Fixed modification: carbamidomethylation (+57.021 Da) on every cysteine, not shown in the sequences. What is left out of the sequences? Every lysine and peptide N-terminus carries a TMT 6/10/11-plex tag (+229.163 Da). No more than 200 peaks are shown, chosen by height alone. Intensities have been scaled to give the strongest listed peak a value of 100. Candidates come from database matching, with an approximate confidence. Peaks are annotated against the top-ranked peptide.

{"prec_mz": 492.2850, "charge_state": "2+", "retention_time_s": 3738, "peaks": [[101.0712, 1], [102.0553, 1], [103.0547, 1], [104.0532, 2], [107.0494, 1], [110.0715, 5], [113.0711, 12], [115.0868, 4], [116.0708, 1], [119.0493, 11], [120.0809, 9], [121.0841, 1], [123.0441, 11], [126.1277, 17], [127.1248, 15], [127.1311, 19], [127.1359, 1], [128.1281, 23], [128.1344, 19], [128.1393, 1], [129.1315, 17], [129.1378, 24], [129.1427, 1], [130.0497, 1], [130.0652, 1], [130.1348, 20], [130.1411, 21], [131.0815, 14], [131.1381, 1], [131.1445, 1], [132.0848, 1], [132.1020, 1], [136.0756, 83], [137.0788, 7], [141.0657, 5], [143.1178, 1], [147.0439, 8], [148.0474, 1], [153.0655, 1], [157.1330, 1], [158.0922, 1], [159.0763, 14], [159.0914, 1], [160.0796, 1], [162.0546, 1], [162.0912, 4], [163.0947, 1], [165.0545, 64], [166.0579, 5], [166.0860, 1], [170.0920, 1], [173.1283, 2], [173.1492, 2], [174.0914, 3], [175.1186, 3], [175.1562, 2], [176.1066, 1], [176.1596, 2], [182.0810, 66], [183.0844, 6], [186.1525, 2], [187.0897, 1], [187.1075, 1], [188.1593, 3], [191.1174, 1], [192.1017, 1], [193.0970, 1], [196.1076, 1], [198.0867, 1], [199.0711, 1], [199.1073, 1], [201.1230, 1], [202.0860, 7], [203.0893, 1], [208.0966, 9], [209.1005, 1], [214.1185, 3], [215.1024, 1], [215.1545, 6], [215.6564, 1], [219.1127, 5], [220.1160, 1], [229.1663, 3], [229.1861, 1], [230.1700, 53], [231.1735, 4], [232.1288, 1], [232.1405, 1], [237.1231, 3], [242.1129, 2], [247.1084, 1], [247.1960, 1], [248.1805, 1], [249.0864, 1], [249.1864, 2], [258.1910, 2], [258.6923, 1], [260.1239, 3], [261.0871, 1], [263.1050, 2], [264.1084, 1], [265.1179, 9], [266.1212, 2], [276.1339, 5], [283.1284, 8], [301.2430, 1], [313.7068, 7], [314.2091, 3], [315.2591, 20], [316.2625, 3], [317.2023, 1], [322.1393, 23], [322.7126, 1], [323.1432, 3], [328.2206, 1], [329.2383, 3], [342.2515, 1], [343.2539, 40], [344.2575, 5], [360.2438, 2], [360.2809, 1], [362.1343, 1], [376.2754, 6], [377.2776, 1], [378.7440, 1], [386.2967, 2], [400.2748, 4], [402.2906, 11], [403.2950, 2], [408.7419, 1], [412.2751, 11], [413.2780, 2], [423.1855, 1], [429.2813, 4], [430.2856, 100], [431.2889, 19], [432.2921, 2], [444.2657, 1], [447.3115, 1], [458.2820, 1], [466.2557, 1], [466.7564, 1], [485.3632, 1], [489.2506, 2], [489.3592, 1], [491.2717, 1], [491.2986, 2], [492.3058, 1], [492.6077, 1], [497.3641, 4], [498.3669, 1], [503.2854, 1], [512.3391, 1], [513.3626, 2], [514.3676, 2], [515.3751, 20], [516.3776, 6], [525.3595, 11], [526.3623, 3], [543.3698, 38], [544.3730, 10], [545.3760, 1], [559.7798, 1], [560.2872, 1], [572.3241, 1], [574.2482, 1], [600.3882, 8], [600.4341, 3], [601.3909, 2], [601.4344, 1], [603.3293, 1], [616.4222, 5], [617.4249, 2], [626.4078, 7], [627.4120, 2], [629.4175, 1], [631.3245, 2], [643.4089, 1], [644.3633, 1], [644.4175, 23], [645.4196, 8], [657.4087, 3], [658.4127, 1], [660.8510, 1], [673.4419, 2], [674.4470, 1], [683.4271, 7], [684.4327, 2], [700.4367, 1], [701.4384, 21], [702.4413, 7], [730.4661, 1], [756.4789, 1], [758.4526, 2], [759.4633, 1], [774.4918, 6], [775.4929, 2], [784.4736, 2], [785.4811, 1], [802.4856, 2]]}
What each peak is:
mz,ion
182.0810,y1
283.1284,y2
343.2539,b1
430.2856,b2
543.3698,b3
644.4175,b4
701.4384,b5
802.4856,b6
265.1179,y2-H2O
322.1393,y3-H2O
423.1855,y4-H2O
412.2751,b2-H2O
525.3595,b3-H2O
626.4078,b4-H2O
683.4271,b5-H2O
784.4736,b6-H2O
315.2591,a1
402.2906,a2
515.3751,a3
616.4222,a4
673.4419,a5
774.4918,a6
131.0815,int(TG-CO)
141.0657,int(TG-H2O)
159.0763,int(TG)
173.1283,int(SI-CO)
201.1230,int(SI)
242.1129,int(TGT-H2O)
260.1239,int(TGT)
136.0756,imm(Y)
230.1700,cleaved tag
126.1277,tag reporter
127.1248,tag reporter
127.1311,tag reporter
127.1359,tag reporter
128.1281,tag reporter
128.1344,tag reporter
128.1393,tag reporter
129.1315,tag reporter
129.1378,tag reporter
129.1427,tag reporter
130.1348,tag reporter
130.1411,tag reporter
131.1381,tag reporter
131.1445,tag reporter
132.0848,int(TG-CO) isotope
137.0788,imm(Y) isotope
160.0796,int(TG) isotope
183.0844,y1 isotope
231.1735,cleaved tag isotope
266.1212,y2-H2O isotope
316.2625,a1 isotope
323.1432,y3-H2O isotope
344.2575,b1 isotope
403.2950,a2 isotope
413.2780,b2-H2O isotope
431.2889,b2 isotope
432.2921,b2 2nd isotope
516.3776,a3 isotope
526.3623,b3-H2O isotope
544.3730,b3 isotope
545.3760,b3 2nd isotope
617.4249,a4 isotope
627.4120,b4-H2O isotope
645.4196,b4 isotope
674.4470,a5 isotope
684.4327,b5-H2O isotope
702.4413,b5 isotope
775.4929,a6 isotope
785.4811,b6-H2O isotope
Best match: LSITGTY (confidence 0.99)
Mods: only the fixed ones
Matched intensity: 73%
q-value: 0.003
Species: Homo sapiens
Precursor neutral mass: 982.555 Da
Cleavage: one end was not made by the enzyme
Order not fixed by the main ion series: none

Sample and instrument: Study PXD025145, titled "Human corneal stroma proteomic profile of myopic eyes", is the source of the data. The sample analysed here came from Homo sapiens. The sample: run type: fraction series; material: corneal stroma tissue (surgical lenticule); clinical group: myopia; tmt channels: low myopia (3 pools) and high myopia (3 pools); fraction: fraction 8. The sample was digested using trypsin. Precursors were fragmented using HCD; instrument: Q Exactive.